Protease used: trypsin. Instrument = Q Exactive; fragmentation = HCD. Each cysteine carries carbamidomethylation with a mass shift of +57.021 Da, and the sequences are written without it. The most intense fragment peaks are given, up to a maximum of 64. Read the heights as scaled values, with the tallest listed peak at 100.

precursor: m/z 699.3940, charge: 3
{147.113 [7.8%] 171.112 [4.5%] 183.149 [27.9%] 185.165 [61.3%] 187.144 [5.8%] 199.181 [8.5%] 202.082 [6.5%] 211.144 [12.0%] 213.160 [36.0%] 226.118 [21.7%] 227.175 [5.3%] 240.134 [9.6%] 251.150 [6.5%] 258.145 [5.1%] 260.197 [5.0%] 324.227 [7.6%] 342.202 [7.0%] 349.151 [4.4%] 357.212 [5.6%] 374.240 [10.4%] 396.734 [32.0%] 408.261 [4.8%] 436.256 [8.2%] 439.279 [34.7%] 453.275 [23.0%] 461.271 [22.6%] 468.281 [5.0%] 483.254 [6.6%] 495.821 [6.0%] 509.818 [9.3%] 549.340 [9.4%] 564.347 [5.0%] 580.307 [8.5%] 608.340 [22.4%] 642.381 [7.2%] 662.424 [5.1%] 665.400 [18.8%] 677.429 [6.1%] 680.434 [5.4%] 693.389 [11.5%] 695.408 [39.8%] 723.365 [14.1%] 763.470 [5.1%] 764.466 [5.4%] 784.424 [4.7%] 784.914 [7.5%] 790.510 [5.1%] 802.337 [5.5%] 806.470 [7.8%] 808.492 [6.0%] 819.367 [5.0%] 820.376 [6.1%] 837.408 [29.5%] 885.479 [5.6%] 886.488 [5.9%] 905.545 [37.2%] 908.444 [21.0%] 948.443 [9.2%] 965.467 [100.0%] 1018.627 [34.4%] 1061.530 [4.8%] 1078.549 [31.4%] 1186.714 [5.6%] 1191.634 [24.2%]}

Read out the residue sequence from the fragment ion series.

From precursor m/z 699.3940 and charge 3+, the neutral mass comes to 2095.160 Da.

The y ions, taken from the C-terminus, build up from water plus a proton (19.018):
y1 147.113: +128.095 = K
y2 260.197: +113.084 = L/I
y3 374.240: +114.043 = N
y4 461.271: +87.031 = S
y5 608.340: +147.069 = F
y6 723.365: +115.025 = D
y7 837.408: +114.043 = N
y8 908.444: +71.036 = A
y9 965.467: +57.023 = G
y10 1078.549: +113.082 = L/I
y11 1191.634: +113.085 = L/I
Last y -> MH+ (whole peptide): 904.53 = residues not identified by this step

b-ion ladder, read starting at the N-terminus, from a single proton (1.007):
b2 213.160: +212.153 = a gap consistent with L/I + V
b3 342.202: +129.042 = E
b ion 695.408: +353.206 = residues not identified by this step
b ion 905.545: +210.137 = a gap consistent with L/I + P
b ion 1018.627: +113.082 = L/I

The steps fix [gap 212.153]E[gap 353.206][gap 210.137]LLGANDFSNLK, where a mass stands for residues that they leave open. Any L could be I.

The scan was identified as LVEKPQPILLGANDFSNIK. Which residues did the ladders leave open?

212.153 Da is LV, whose residues add up to 212.152.
353.206 Da is KPQ, whose residues add up to 353.206.
210.137 Da is PI, whose residues add up to 210.137.
The peptide's calculated mass is 2095.168 Da.

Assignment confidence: 99%
Peak annotations: 147.113 (y1), 260.197 (y2), 374.240 (y3), 461.271 (y4), 608.340 (y5), 723.365 (y6), 837.408 (y7), 908.444 (y8), 965.467 (y9), 1078.549 (y10), 1191.634 (y11), 213.160 (b2), 342.202 (b3), 695.408 (b6), 396.734 (b7^2+), 905.545 (b8), 453.275 (b8^2+), 1018.627 (b9), 509.818 (b9^2+), 357.212 (y3-NH3), 820.376 (y7-NH3), 948.443 (y9-NH3), 1061.530 (y10-NH3), 549.340 (b5-H2O), 185.165 (a2), 693.389 (precursor-H2O^3+), 171.112 (int(LG)), 183.149 (int(PI-CO)), 199.181 (int(IL-CO)), 202.082 (int(SN)), 211.144 (int(PI)), 226.118 (int(PQ)), 227.175 (int(IL)), 240.134 (int(EK-H2O)), 258.145 (int(EK)), 324.227 (int(PIL)), 349.151 (int(FSN)), 436.256 (int(PQPI)), 483.254 (int(EKPQ)), 662.424 (int(PQPILL))